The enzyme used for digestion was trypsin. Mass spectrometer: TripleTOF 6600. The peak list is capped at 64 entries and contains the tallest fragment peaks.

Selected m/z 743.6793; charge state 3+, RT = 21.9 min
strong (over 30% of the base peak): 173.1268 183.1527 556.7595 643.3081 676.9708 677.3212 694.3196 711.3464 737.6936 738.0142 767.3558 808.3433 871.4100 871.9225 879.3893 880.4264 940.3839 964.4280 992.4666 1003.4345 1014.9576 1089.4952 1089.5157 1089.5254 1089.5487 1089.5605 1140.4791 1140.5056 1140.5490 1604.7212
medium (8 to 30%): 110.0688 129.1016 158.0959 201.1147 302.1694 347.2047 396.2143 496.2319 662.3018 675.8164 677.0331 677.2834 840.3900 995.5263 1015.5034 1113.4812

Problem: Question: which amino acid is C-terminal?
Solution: R (arginine).

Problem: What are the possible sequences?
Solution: SLTGEHAGSYHPLANMSEATR
Assignment confidence: confident, 99%

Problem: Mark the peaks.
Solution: {"110.0688": "immonium H", "173.1268": "a2", "302.1694": "b3", "347.2047": "y3", "675.8164": "b13++", "676.9708": "y19+++", "677.2834": "y6-NH3", "694.3196": "y6", "711.3464": "b14++", "737.6936": "p-H2O+++", "738.0142": "p-NH3+++", "767.3558": "y14++", "808.3433": "y7", "840.3900": "b9", "871.4100": "y16++", "879.3893": "y8", "964.4280": "y18++", "992.4666": "y9", "1003.4345": "b10", "1014.9576": "y19++", "1089.5254": "y10", "1140.5056": "b11", "1604.7212": "y15"}